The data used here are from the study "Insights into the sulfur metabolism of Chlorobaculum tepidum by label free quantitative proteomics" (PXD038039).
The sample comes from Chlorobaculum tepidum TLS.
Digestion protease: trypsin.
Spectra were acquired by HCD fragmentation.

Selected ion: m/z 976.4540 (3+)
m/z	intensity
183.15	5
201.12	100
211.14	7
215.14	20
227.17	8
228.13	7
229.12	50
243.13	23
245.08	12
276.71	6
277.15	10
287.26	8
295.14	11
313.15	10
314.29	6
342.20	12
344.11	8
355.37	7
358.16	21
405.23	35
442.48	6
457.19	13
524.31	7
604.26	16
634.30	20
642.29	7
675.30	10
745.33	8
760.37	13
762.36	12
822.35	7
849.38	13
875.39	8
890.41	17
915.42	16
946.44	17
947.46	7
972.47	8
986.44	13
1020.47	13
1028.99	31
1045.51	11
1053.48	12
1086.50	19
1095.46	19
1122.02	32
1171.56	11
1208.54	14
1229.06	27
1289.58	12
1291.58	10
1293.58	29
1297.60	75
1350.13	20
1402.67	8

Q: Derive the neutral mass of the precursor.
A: Neutral mass: 2926.340 Da; formula: (m/z − 1.00728) × 3.

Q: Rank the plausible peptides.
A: DILEDVADNLFNRDPFYQQGGDMVR - 0.90

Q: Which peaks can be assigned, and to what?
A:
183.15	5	none
201.12	100	a2
211.14	7	none
215.14	20	internal LE-28
227.17	8	internal IL
228.13	7	internal NL
229.12	50	b2
243.13	23	internal LE
245.08	12	internal ED
276.71	6	none
277.15	10	none
287.26	8	none
295.14	11	none
313.15	10	none
314.29	6	none
342.20	12	b3
344.11	8	none
355.37	7	none
358.16	21	internal LED
405.23	35	y3
442.48	6	none
457.19	13	none
524.31	7	none
604.26	16	none
634.30	20	y6
642.29	7	none
675.30	10	none
745.33	8	y7-17
760.37	13	none
762.36	12	y7
822.35	7	none
849.38	13	none
875.39	8	none
890.41	17	y8
915.42	16	y15^2
946.44	17	none
947.46	7	none
972.47	8	none
986.44	13	none
1020.47	13	y17-17^2
1028.99	31	y17^2
1045.51	11	none
1053.48	12	y9
1086.50	19	y18^2
1095.46	19	none
1122.02	32	y19^2
1171.56	11	y20^2
1208.54	14	none
1229.06	27	y21^2
1289.58	12	none
1291.58	10	none
1293.58	29	y22^2
1297.60	75	y11
1350.13	20	y23^2
1402.67	8	none

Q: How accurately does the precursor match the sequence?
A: Expected m/z 976.4591; deviation -5.3 ppm.